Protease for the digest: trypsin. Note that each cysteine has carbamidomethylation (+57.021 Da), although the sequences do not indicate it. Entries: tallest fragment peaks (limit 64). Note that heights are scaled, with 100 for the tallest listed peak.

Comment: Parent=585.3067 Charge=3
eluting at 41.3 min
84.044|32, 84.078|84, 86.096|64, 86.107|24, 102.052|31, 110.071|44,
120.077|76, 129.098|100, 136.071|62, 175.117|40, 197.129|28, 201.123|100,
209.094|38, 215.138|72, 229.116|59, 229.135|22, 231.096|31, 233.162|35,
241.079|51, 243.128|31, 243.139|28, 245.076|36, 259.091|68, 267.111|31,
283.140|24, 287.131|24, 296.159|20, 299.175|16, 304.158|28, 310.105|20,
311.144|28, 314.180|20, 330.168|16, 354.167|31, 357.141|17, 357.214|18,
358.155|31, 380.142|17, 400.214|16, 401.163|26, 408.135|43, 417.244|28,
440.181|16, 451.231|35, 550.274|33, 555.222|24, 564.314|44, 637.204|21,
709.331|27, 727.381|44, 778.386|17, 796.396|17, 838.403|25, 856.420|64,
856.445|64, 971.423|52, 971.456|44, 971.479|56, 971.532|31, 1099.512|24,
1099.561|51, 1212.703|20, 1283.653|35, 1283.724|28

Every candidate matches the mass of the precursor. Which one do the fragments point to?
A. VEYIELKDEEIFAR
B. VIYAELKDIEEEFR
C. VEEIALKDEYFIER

VEEIALKDEYFIER, labeled C. Matched b and y ion counts: 2 for A, 3 for B and 12 for C.

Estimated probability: 99%
Fragment annotation:
84.044: imm. E-H2O
84.078: imm. K-NH3
86.096: imm. L/I
102.052: imm. E
175.117: y1
201.123: a2
229.116: b2
287.131: y2-NH3
304.158: y2
330.168: a3
357.214: int LKD
358.155: b3
400.214: y3-NH3
408.135: int DEY
417.244: y3
440.181: int EYF
550.274: y8++
564.314: y4
727.381: y5
838.403: y6-H2O
856.420: y6
971.456: y7
1099.561: y8
1283.653: y10